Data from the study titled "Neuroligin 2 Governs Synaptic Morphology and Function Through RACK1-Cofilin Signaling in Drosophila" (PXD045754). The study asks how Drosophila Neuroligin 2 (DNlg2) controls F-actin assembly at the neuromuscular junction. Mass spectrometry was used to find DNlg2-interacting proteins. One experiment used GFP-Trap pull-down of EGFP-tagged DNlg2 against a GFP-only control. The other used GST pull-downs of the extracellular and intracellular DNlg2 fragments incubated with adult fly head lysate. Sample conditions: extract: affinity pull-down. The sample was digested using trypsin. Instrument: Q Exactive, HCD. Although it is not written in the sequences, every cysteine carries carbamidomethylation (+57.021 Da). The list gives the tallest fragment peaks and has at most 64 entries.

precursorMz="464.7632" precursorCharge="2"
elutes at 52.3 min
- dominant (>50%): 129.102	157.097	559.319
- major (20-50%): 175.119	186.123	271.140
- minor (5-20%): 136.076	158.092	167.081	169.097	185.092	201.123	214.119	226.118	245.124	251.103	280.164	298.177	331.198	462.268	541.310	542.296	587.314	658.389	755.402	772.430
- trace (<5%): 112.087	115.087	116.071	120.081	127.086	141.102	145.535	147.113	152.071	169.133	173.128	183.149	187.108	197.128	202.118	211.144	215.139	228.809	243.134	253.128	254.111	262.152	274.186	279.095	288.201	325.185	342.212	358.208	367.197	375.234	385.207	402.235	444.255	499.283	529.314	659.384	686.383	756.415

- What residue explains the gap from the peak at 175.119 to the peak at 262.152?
  A difference of 87.033 is observed; it matches serine (S), residue mass 87.032.

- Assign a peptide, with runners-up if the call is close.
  {"GVNVPSLSR": "99%"}

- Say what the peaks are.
  175.119	y1
262.152	y2
375.234	y3
462.268	y4
559.319	y5
280.164	y5^2+
658.389	y6
772.430	y7
157.097	b2
271.140	b3
158.092	y1-NH3
245.124	y2-NH3
358.208	y3-NH3
444.255	y4-H2O
541.310	y5-H2O
542.296	y5-NH3
755.402	y7-NH3
253.128	b3-H2O
254.111	b3-NH3
129.102	a2
167.081	internal PS-H2O
169.133	internal VP-CO
173.128	internal SL-CO
185.092	internal PS
186.123	internal VN-CO
197.128	internal VP
201.123	internal SL
214.119	internal VN
298.177	internal PSL
385.207	internal PSLS
112.087	Imm-R-NH3